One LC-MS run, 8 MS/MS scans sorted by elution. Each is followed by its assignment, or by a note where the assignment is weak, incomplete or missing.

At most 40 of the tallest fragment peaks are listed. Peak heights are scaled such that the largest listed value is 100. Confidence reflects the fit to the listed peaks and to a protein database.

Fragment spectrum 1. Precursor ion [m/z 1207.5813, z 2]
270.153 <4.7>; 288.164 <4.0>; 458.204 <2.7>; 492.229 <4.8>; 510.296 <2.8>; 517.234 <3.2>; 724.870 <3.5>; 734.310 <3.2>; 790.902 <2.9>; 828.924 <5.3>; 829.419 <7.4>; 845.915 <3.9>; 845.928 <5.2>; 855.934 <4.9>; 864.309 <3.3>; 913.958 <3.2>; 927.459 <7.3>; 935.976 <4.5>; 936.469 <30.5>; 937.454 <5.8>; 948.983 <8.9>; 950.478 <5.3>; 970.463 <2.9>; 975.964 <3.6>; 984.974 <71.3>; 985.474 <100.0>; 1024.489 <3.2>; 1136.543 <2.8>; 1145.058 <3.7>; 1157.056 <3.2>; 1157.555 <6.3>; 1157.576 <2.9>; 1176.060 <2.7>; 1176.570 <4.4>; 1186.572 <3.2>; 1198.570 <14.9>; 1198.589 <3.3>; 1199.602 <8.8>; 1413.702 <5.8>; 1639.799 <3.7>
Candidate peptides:
- ESAVGNAESRYVLTGRYDSAPAT (prob. 0.90)
Fragment ions: 828.924 y_15(2+), 829.419 y_15(2+) iso1, 845.928 b_16(2+), 927.459 b_17(2+), 975.964 b_18-18(2+), 984.974 b_18(2+), 985.474 b_18(2+) iso1, 1198.570 parent-18(2+), 1413.702 y_13, 1639.799 y_15-17

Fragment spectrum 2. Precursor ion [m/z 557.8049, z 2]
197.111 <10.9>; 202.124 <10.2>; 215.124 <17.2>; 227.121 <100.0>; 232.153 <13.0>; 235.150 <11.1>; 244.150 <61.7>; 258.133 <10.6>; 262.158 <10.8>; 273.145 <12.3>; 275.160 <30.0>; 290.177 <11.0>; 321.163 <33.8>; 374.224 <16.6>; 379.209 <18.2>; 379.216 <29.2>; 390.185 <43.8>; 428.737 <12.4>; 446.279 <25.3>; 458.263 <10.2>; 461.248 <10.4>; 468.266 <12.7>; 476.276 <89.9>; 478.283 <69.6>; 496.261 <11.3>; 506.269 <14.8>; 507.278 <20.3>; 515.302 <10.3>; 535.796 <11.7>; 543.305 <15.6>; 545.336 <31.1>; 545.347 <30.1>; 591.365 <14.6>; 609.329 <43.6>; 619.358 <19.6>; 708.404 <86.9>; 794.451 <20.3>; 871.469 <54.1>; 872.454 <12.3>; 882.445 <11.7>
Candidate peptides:
- SRYVLTGRY (prob. 0.99)
Fragment ions: 379.209 a_3, 390.185 b_3-17, 458.263 b_8-18(2+), 496.261 y_4, 506.269 b_4, 591.365 a_5, 609.329 y_5, 619.358 b_5, 708.404 y_6, 871.469 y_7

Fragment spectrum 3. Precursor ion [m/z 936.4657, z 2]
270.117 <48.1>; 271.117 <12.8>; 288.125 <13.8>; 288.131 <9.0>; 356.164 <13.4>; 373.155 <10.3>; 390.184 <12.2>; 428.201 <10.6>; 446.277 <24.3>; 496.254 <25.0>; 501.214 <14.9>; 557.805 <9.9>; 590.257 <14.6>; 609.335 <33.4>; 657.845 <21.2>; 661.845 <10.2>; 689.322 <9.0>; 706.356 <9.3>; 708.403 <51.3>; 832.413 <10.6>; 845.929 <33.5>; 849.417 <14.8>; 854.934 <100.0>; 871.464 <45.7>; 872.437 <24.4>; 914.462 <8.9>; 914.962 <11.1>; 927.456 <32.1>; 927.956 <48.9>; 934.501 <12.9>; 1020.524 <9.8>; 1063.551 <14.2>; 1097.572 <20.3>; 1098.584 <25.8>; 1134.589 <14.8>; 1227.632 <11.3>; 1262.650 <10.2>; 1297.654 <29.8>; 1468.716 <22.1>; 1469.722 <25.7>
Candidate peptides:
- ESAVGNAESRYVLTGRY (prob. 0.99)
Fragment ions: 496.254 y_4, 557.805 y_9(2+), 609.335 y_5, 657.845 y_11(2+), 706.356 y_12-17(2+), 708.403 y_6, 845.929 b_16(2+), 871.464 y_7, 927.456 parent-18(2+), 927.956 parent-17(2+), 1097.572 y_9-17, 1098.584 y_9-17 iso1, 1297.654 y_11-17, 1468.716 y_13-17, 1469.722 y_13-17 iso1

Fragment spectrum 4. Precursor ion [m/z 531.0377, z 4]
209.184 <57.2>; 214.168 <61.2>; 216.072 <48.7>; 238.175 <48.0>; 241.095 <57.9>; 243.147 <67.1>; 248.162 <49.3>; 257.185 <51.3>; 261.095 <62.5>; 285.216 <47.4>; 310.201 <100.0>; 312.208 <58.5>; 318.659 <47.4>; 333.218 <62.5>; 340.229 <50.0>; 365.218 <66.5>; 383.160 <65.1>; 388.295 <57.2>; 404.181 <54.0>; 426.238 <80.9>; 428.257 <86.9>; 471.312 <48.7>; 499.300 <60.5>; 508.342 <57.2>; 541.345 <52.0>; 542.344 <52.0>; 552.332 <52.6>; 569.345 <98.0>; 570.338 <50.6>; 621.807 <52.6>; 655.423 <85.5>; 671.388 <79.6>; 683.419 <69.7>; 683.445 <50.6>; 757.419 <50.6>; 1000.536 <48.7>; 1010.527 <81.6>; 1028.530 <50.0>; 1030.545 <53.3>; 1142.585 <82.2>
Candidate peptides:
- DKVRALEESNYELEGKIK (prob. 0.70)
Fragment ions: 388.295 y_3, 499.300 b_4, 542.344 a_5, 552.332 b_5-18, 570.338 b_5, 655.423 a_6, 683.419 b_6, 1010.527 b_9-18, 1028.530 b_9, 1142.585 b_10

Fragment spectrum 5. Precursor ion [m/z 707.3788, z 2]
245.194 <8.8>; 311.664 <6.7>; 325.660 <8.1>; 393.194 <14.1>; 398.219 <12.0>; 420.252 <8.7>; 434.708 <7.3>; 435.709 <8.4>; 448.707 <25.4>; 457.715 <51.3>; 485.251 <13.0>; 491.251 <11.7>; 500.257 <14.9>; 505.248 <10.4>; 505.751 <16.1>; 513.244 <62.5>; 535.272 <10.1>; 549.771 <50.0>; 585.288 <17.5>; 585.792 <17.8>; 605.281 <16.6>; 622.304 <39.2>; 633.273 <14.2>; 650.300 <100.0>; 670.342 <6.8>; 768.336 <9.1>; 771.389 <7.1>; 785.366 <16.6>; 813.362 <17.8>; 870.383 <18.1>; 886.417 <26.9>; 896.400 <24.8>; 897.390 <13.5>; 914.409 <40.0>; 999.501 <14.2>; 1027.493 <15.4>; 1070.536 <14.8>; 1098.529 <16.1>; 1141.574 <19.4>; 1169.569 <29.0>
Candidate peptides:
- DSGPRHYTIAALL (prob. 0.99)
Fragment ions: 448.707 b_8-18(2+), 457.715 b_8(2+), 505.248 b_9-18(2+), 513.244 b_5, 549.771 b_10(2+), 585.288 b_11(2+), 585.792 b_11(2+) iso1, 622.304 a_6, 633.273 b_6-17, 650.300 b_6, 785.366 a_7, 813.362 b_7, 886.417 a_8, 896.400 b_8-18, 897.390 b_8-17, 914.409 b_8, 999.501 a_9, 1027.493 b_9, 1070.536 a_10, 1098.529 b_10, 1141.574 a_11, 1169.569 b_11

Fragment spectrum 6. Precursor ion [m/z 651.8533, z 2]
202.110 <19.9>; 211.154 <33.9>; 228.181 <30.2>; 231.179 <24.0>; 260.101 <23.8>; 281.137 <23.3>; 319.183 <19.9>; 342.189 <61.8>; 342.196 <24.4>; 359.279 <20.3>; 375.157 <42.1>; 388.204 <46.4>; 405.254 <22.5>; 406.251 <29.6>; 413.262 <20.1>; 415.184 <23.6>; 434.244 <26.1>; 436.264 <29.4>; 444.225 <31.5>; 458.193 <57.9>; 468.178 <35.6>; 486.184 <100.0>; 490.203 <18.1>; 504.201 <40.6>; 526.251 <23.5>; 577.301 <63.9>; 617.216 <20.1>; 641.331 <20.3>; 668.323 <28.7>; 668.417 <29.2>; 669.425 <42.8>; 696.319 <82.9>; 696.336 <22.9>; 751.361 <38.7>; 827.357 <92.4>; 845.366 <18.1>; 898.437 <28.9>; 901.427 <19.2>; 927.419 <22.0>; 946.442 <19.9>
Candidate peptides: unknown

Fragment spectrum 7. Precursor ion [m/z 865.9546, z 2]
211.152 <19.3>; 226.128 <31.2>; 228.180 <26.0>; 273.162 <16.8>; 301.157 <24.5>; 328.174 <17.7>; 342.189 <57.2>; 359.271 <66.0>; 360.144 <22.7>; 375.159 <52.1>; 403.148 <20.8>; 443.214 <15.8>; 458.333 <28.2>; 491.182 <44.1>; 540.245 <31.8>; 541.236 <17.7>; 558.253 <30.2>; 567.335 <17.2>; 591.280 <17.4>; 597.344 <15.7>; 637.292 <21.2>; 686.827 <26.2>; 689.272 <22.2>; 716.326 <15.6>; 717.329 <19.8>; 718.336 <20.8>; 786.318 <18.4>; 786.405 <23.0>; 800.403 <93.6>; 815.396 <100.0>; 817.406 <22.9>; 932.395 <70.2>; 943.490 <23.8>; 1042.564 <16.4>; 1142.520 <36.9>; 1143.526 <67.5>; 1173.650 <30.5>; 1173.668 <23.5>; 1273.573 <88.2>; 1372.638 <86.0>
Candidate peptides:
- GSVGAGEPKC[+45.9877]PLMVKVL (prob. 0.90)
Fragment ions: 359.271 y_3, 458.333 y_4, 491.182 int C[+45.9877]PLM, 540.245 b_7-18, 558.253 b_7, 637.292 b_13(2+), 686.827 b_14(2+), 716.326 int PKC[+45.9877]PLM, 800.403 b_16(2+), 932.395 b_10, 1142.520 b_12, 1173.650 y_10, 1273.573 b_13, 1372.638 b_14

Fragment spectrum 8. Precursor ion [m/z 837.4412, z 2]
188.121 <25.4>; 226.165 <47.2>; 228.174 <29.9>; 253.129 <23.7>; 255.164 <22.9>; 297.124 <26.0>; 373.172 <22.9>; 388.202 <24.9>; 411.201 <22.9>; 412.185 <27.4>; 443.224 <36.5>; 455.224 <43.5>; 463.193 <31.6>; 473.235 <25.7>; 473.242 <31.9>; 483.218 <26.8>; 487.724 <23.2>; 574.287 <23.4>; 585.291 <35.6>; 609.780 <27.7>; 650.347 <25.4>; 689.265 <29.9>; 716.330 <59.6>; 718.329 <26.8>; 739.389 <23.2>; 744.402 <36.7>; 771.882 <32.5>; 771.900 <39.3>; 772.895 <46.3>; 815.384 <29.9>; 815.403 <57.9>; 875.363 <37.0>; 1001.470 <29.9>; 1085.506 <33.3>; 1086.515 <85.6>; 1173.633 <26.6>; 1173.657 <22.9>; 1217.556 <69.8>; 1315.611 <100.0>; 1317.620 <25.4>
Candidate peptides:
- SVGAGEPKC[+45.9877]PLMVKVL (prob. 0.70)
Fragment ions: 483.218 b_6-18, 585.291 int PKC[+45.9877]PL, 716.330 int PKC[+45.9877]PLM, 744.402 y_14(2+), 771.900 b_15(2+), 875.363 b_9, 1085.506 b_11, 1173.657 y_10, 1315.611 b_13

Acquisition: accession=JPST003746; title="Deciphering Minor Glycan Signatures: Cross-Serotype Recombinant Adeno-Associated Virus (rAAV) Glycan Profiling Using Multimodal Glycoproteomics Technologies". Digestion enzyme: Asp-N. MS instrument: timsTOF fleX MALDI-2.